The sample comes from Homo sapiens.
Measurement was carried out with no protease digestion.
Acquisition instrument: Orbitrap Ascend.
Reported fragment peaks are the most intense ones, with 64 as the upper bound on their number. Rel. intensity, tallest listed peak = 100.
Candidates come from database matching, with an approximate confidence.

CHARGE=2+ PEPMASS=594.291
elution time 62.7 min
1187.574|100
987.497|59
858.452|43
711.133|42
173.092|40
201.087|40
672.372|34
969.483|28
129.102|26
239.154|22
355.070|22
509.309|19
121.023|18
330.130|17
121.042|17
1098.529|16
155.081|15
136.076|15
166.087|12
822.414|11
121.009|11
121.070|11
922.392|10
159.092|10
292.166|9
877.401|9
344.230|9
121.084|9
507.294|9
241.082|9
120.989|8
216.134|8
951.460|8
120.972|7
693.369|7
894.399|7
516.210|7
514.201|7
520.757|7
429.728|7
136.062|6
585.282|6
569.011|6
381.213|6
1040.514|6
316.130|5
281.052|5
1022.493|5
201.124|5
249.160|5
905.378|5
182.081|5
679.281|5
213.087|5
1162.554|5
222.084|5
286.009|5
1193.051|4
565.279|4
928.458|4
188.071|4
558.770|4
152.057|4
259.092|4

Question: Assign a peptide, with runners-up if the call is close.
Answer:
  AEEWYKSKF, 0.99

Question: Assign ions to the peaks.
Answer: 166.087: y1, 381.213: y3, 509.309: y4, 672.372: y5, 858.452: y6, 429.728: y6²⁺, 987.497: y7, 558.770: y8²⁺, 201.087: b2, 330.130: b3, 516.210: b4, 894.399: b7, 1022.493: b8, 969.483: y7-H2O, 1098.529: y8-H2O, 173.092: a2, 585.282: precursor-H2O²⁺, 1187.574: precursor, 216.134: int. KS, 241.082: int. EE-H2O, 259.092: int. EE, 292.166: int. YK, 316.130: int. EW, 344.230: int. KSK, 507.294: int. YKSK, 565.279: int. WYKS, 136.076: imm(Y), 159.092: imm(W)